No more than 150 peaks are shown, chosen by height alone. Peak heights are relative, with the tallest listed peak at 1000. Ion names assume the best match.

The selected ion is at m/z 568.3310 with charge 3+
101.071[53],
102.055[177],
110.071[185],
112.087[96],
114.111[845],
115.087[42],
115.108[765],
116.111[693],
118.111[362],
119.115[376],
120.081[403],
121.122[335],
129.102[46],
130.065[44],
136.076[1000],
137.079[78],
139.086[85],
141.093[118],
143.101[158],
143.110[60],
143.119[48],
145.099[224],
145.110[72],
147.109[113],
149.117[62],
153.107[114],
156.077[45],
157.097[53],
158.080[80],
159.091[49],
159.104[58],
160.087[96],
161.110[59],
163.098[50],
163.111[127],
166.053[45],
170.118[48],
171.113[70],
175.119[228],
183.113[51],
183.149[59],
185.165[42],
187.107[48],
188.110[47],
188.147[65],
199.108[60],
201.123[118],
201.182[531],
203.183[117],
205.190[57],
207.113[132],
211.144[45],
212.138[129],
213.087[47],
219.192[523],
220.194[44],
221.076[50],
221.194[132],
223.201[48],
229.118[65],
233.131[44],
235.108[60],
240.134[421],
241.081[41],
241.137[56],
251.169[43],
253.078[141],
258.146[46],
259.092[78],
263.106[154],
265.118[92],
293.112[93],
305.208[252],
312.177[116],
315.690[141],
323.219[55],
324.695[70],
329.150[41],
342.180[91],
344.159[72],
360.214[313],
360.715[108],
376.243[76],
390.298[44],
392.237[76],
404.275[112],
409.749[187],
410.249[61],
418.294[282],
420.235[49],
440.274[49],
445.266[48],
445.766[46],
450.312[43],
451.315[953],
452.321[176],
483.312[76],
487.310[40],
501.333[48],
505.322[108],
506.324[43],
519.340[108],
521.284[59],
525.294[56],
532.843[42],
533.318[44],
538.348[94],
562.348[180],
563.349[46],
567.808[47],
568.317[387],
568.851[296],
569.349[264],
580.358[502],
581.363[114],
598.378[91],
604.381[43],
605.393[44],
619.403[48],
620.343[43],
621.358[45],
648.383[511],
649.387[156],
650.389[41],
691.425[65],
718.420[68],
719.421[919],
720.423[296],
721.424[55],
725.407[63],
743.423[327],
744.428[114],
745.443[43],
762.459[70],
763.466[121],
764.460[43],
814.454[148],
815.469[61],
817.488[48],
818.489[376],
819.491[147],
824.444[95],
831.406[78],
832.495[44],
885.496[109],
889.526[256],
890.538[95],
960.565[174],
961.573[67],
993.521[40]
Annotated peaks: 102.055 immonium E | 114.111 reporter ion | 115.108 reporter ion | 116.111 reporter ion | 118.111 reporter ion | 119.115 reporter ion | 121.122 reporter ion | 136.076 immonium Y | 137.079 immonium Y isotope | 143.119 int AV-CO | 171.113 int AV | 207.113 int AY-CO | 235.108 int AY | 265.118 int YE-CO | 293.112 int YE | 390.298 a1 | 418.294 b1 | 451.315 y1 | 452.321 y1 isotope | 501.333 b2-H2O | 519.340 b2 | 562.348 y2-H2O | 563.349 y2-H2O isotope | 580.358 y2 | 581.363 y2 isotope | 648.383 b3 | 649.387 b3 isotope | 650.389 b3 2nd isotope | 691.425 a4 | 719.421 b4 | 720.423 b4 isotope | 721.424 b4 2nd isotope | 725.407 y3-H2O | 743.423 y3 | 744.428 y3 isotope | 814.454 y4 | 818.489 b5 | 819.491 b5 isotope | 885.496 y5 | 889.526 b6 | 890.538 b6 isotope | 960.565 b7 | 961.573 b7 isotope
Best match: (itraq8)-LTEAVAAYEK(itraq8) (99%)
Elemental formula: C63[13C]14H127N17[15N]2O23
Bonds covered: 9 of 9
From protein: Putative stress-induced-phosphoprotein 1 (C7M84_005986, A0A423TG20)
Position in protein: 92-101
Taxon: Penaeus vannamei

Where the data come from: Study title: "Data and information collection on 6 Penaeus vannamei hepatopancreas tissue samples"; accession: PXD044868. Sampled organism(s): Penaeus vannamei. Experimental condition: material: hepatopancreas; treatment: white spot syndrome virus infection; time: 12 h post infection. The proteins underwent trypsin digestion. Source instrument: Q Exactive HF.